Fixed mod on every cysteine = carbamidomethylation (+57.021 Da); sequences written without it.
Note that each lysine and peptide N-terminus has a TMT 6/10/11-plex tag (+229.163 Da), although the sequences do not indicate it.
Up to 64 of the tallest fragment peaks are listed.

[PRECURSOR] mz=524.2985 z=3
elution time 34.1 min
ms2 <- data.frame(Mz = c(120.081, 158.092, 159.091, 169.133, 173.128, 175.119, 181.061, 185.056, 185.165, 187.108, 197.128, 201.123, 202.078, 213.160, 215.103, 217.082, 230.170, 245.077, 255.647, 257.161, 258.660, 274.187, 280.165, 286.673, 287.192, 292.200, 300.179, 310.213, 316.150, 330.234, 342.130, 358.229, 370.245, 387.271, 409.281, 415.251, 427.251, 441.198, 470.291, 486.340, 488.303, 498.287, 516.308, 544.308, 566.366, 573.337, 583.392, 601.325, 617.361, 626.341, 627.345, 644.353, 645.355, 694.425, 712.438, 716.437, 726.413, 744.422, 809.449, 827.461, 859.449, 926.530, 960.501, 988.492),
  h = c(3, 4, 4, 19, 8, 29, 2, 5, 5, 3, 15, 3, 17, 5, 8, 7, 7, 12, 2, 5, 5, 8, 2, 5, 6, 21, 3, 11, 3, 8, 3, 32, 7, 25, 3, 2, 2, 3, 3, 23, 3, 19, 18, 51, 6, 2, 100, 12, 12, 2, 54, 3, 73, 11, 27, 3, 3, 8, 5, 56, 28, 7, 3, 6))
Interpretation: GAWTVDEPVLVR
Est. probability: 0.99
Calculated mass: 1569.8718 Da
Precursor mass error: +1.2 ppm
Explained intensity: 89%
Cleavages seen: 11 of 11
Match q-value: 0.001
Protein: 3,4-dihydroxy-2-butanone 4-phosphate synthase (ribB, A0A1Z3W4F4)
Residues: 245-256
Precursor neutral mass: 1569.874 Da
Marked peaks: 158.09 is y1-NH3, 159.09 is immonium W, 169.13 is PV-CO internal, 173.13 is TV-CO internal, 175.12 is y1, 185.17 is VL-CO internal, 187.11 is VD-CO internal, 197.13 is PV internal, 201.12 is TV internal, 213.16 is VL internal, 215.10 is VD internal, 217.08 is DE-CO internal, 230.17 is intact tag, 245.08 is DE internal, 257.16 is y2-NH3, 274.19 is y2, 287.19 is b1, 292.20 is y5 2+, 310.21 is PVL internal, 316.15 is TVD internal, 330.23 is a2, 342.13 is DEP internal, 358.23 is b2, 370.25 is y3-NH3, 387.27 is y3, 409.28 is PVLV internal, 441.20 is VDEP internal, 486.34 is y4, 516.31 is a3, 544.31 is b3, 566.37 is y5-NH3, 583.39 is y5, 617.36 is a4, 627.35 is b4-H2O, 645.36 is b4, 694.43 is y6-H2O, 712.44 is y6, 726.41 is b5-H2O, 744.42 is b5, 809.45 is y7-H2O, 827.46 is y7, 859.45 is b6, 926.53 is y8, 960.50 is a7, 988.49 is b7

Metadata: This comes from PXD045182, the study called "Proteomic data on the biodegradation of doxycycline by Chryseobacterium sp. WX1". Sample species: Chryseobacterium sp. P567. Conditions of this sample: strain: WX1; material: cells; time: 24 h; medium: doxycycline degradation medium. Proteins were cut into peptides with trypsin. Recorded with HCD fragmentation (instrument: Orbitrap Exploris 480).